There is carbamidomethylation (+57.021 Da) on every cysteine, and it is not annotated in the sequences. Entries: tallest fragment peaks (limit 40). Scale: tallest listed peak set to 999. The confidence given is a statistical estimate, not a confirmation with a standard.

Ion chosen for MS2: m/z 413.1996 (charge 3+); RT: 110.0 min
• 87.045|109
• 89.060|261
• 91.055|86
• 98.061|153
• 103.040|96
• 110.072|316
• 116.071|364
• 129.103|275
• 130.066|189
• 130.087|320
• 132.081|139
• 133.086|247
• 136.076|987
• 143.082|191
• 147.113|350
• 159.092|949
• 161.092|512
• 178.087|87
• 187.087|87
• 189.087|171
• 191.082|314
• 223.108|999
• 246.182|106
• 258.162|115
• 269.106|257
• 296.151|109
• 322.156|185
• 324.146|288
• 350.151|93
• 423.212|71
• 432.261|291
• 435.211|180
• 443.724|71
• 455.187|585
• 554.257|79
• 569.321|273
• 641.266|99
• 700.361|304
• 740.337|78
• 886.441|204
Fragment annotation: {"147.113": "y1", "246.182": "y2", "432.261": "y3", "569.321": "y4", "700.361": "y5", "886.441": "y6", "443.724": "y6++", "296.151": "y6+++", "189.087": "b2", "129.103": "y1-H2O", "130.087": "y1-NH3", "435.211": "y6-NH3++", "161.092": "a2", "269.106": "MH internal", "322.156": "YW-CO internal", "324.146": "HW internal", "350.151": "YW internal", "423.212": "HWV internal", "455.187": "WMH internal", "554.257": "MHWV internal", "641.266": "WMHW internal", "110.072": "imm. H", "136.076": "imm. Y", "159.092": "imm. W"}
Peptide candidates:
* TSYWMHWVK 99%
Modified residues: none
Precursor error: +1.6 ppm
Explained intensity: 67%
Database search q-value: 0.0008
Precursor neutral mass: 1236.577 Da

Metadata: Proteolytic enzyme: trypsin. How were the spectra acquired? On Q Exactive HF, using HCD.